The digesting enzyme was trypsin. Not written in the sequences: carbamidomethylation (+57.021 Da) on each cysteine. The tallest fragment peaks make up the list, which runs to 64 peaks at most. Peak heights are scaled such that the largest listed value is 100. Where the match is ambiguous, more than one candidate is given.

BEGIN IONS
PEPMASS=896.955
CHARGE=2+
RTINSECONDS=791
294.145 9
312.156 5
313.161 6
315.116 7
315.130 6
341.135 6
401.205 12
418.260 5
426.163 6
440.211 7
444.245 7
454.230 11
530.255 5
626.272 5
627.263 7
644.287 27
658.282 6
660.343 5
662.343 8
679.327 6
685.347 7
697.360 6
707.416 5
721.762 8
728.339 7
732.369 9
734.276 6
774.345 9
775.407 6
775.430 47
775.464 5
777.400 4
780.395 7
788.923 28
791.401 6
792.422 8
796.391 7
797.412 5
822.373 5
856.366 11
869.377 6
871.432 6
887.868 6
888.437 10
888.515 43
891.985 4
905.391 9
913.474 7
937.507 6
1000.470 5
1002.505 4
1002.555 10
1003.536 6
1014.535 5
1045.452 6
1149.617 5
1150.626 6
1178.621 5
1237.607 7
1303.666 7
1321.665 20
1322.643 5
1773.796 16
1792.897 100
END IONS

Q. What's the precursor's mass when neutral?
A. Subtract 1.00728 from the m/z and multiply the result by 2: 1791.895 Da.

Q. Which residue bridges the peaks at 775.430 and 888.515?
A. It works out to 113.085, which fits leucine or isoleucine (L/I) (residue mass 113.084).

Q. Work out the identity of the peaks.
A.
ion	m/z
y(4)	418.260
y(8)	775.430
y(9)	888.515
y(10)	1002.555
y(11)	1149.617
y(13)	1321.665
y(15) 2+	732.369
y(16) 2+	788.923
b(4)	401.205
b(7)	644.287
b(9)	905.391
y(13)-H2O	1303.666
y(16)-NH3 2+	780.395
b(3)-H2O	312.156
b(5)-H2O	454.230
b(7)-H2O	626.272
b(10)-H2O	1000.470
parent-NH3 2+	888.437
parent	1792.897
internal AAGD	315.130
y(11) 13C	1150.626

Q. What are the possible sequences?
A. ESLAAGDFNLGSNVSLAK
P(correct): 99%

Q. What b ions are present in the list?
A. b4, b7 and b9.